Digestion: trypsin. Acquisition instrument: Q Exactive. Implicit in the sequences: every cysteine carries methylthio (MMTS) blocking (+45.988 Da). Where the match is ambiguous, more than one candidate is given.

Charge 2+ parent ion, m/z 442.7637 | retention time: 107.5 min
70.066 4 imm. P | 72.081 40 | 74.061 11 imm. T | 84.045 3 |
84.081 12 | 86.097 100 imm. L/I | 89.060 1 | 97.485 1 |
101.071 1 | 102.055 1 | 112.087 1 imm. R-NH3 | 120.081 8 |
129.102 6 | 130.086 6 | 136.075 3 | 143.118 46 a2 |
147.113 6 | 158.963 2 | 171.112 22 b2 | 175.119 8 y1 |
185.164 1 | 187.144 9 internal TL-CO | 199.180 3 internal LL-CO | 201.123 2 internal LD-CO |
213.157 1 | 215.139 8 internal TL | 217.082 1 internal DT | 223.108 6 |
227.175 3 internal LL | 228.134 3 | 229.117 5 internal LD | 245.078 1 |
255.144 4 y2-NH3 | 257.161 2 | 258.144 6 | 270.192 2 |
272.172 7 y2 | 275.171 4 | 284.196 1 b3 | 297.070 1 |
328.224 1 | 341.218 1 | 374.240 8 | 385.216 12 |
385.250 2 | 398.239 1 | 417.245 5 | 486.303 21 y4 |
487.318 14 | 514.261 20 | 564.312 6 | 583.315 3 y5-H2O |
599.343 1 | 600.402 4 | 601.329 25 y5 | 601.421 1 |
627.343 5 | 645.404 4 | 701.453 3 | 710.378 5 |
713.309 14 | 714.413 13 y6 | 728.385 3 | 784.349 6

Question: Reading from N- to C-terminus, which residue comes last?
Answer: Arginine (R)

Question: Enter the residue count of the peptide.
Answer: It has 8 residues.

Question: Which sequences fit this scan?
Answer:
* GLLDTLPR (99%)